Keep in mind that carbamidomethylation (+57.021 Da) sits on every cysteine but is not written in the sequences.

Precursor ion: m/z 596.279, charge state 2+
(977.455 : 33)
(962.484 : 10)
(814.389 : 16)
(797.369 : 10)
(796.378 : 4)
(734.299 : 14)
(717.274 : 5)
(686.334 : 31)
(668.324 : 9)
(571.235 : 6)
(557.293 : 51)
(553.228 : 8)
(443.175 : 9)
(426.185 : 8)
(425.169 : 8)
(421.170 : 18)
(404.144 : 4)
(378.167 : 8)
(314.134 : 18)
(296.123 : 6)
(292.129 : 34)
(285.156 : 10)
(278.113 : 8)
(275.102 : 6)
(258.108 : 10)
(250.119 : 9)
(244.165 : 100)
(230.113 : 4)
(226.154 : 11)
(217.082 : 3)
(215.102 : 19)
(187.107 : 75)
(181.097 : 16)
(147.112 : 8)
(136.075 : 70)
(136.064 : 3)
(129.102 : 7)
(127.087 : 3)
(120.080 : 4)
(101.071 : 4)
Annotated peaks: 147.112 is y1 | 244.165 is y2 | 557.293 is y5 | 686.334 is y6 | 814.389 is y7 | 977.455 is y8 | 215.102 is b2 | 378.167 is b3 | 129.102 is y1-H2O | 226.154 is y2-H2O | 668.324 is y6-H2O | 796.378 is y7-H2O | 797.369 is y7-NH3 | 187.107 is a2 | 217.082 is int(TD) | 230.113 is int(QE-CO) | 258.108 is int(QE) | 292.129 is int(YQ) | 296.123 is int(PTD-H2O) | 314.134 is int(PTD) | 421.170 is int(YQE) | 443.175 is int(EPTD) | 101.071 is Imm-Q | 136.075 is Imm-Y
Possible peptides:
1. DVYQEPTDPK: secure, 99%
Calculated mass: 1190.5455 Da
Explained intensity: 82%
Backbone bonds with an ion: 6 of 9
Precursor neutral mass: 1190.543 Da

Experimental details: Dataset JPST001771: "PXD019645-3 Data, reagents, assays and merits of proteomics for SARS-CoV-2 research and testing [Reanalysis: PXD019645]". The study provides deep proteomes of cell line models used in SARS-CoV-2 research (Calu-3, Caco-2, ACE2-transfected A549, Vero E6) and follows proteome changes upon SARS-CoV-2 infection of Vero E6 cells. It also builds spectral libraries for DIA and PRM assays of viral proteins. Sample conditions: material: cells. Digestion protease: trypsin. The mass spectrometer was Orbitrap Fusion Lumos.